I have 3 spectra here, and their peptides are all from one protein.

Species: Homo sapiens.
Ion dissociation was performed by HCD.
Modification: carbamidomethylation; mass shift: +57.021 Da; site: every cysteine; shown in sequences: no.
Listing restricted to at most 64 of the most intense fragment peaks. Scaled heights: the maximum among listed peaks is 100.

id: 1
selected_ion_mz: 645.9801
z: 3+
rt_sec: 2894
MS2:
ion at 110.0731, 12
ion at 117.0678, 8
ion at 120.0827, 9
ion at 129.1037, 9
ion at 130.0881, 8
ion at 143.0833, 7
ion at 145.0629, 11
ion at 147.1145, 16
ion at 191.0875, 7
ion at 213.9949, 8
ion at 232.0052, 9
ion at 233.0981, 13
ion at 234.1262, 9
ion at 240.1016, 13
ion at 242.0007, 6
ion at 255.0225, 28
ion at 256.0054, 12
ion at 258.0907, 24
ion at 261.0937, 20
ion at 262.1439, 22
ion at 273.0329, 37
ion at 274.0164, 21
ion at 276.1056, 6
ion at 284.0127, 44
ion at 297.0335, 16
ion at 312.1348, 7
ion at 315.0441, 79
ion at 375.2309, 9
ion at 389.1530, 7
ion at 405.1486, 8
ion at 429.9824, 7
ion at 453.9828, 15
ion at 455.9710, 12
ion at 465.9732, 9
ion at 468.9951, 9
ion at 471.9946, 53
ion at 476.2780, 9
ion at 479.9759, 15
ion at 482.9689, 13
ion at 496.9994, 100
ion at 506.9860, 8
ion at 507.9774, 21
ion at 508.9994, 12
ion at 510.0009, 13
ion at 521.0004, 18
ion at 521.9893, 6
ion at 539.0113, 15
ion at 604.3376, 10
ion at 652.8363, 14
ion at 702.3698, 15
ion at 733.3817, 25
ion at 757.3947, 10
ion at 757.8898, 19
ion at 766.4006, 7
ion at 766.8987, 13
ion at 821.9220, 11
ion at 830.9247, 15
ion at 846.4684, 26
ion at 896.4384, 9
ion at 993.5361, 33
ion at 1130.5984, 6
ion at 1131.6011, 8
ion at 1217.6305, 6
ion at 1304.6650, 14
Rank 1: GSMEQVSSHFLEQTLDK, very strong, 99%
Annotation:
147.11,y1
262.14,y2
375.23,y3
476.28,y4
604.34,y5
733.38,y6
846.47,y7
993.54,y8
1130.60,y9
1217.63,y10
1304.67,y11
652.84,y11++
702.37,y12++
766.40,y13++
830.92,y14++
896.44,y15++
145.06,b2
276.11,b3
405.15,b4
129.10,y1-H2O
130.09,y1-NH3
757.39,y13-H2O++
757.89,y13-NH3++
821.92,y14-H2O++
258.09,b3-H2O
117.07,a2
312.13,int(SSH)
389.15,int(MEQ)
110.07,immonium H
120.08,immonium F
1131.60,y9 13C

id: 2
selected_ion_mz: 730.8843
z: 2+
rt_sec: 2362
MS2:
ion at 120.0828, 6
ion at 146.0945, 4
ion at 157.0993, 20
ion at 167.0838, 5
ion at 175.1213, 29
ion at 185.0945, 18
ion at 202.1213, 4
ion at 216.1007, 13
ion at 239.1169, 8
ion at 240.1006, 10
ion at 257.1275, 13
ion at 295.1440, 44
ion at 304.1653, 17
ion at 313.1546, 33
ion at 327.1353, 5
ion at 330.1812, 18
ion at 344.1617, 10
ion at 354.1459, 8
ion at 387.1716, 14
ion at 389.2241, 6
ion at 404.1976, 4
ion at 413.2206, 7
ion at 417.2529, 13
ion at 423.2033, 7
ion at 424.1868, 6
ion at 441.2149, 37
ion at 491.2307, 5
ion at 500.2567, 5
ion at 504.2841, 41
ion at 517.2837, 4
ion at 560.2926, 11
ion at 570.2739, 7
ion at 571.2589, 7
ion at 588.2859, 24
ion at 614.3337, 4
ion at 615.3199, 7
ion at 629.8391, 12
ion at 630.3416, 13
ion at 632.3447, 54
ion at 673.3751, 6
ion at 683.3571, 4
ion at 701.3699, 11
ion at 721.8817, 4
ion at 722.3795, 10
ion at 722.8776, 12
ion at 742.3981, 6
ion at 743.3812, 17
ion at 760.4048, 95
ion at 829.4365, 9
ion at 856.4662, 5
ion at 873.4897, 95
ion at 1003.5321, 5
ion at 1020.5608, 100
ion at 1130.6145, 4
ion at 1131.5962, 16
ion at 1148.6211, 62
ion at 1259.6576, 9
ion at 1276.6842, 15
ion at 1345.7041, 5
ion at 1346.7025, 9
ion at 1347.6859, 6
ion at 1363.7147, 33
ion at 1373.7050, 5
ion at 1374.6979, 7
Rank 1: PSQQFLQQSLER, very strong, 99%
Annotation:
175.12,y1
304.17,y2
417.25,y3
504.28,y4
632.34,y5
760.40,y6
873.49,y7
1020.56,y8
1148.62,y9
1276.68,y10
1363.71,y11
185.09,b2
313.15,b3
441.21,b4
588.29,b5
701.37,b6
829.44,b7
614.33,y5-H2O
615.32,y5-NH3
742.40,y6-H2O
743.38,y6-NH3
856.47,y7-NH3
1003.53,y8-NH3
1130.61,y9-H2O
1131.60,y9-NH3
1259.66,y10-NH3
629.84,y10-H2O++
1345.70,y11-H2O
167.08,b2-H2O
295.14,b3-H2O
423.20,b4-H2O
424.19,b4-NH3
570.27,b5-H2O
571.26,b5-NH3
683.36,b6-H2O
157.10,a2
413.22,a4
560.29,a5
673.38,a6
721.88,precursor-H2O++
722.38,precursor-NH3++
216.10,int(SQ)
257.13,int(QQ)
344.16,int(SQQ)
389.22,int(QFL)
404.20,int(QQF)
491.23,int(SQQF)
517.28,int(QQFL)
120.08,immonium F
630.34,y10-H2O++ 13C
722.88,precursor-NH3++ 13C

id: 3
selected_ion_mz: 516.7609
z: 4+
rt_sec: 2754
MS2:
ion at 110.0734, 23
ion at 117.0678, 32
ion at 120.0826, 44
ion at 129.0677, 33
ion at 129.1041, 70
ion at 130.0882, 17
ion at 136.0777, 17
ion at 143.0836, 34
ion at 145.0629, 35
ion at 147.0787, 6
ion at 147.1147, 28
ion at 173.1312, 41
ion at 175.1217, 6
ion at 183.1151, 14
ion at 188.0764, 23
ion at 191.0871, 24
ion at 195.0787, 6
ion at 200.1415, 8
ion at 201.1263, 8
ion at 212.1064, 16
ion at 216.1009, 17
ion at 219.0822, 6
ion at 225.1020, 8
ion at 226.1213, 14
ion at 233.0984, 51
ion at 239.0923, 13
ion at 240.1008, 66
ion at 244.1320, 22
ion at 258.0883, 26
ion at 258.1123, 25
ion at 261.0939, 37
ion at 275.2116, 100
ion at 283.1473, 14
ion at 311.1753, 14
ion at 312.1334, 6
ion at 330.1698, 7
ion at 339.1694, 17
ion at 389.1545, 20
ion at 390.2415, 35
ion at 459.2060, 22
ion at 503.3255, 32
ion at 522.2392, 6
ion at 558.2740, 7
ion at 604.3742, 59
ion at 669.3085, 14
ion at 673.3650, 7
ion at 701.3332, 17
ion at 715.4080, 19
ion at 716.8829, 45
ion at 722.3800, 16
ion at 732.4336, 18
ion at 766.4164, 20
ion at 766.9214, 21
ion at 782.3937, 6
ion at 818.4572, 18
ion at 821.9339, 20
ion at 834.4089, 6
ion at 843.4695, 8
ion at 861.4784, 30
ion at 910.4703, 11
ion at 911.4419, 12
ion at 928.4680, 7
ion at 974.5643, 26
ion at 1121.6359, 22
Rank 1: GSMEQVSSHFLEQTLDKK, very strong, 99%
Annotation:
147.11,y1
275.21,y2
390.24,y3
503.33,y4
604.37,y5
732.43,y6
861.48,y7
974.56,y8
1121.64,y9
673.37,y11++
716.88,y12++
766.42,y13++
145.06,b2
129.10,y1-H2O
130.09,y1-NH3
715.41,y6-NH3
843.47,y7-H2O
821.93,y14-NH3++
117.07,a2
191.09,int(SM-CO)
219.08,int(SM)
225.10,int(SH)
233.10,int(ME-CO)
240.10,int(EQ-H2O)
244.13,int(DK)
258.11,int(EQ)
261.09,int(ME)
312.13,int(SSH)
330.17,int(TLD)
389.15,int(MEQ)
459.21,int(SSHF)
110.07,immonium H
120.08,immonium F
766.92,y13++ 13C

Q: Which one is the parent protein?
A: Integrator complex subunit 4 (INTS4, Q96HW7).

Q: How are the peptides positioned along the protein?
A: GSMEQVSSHFLEQTLDK (307-323), GSMEQVSSHFLEQTLDKK (307-324), PSQQFLQQSLER (609-620).

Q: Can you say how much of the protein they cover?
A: 30 of its 963 residues (3%).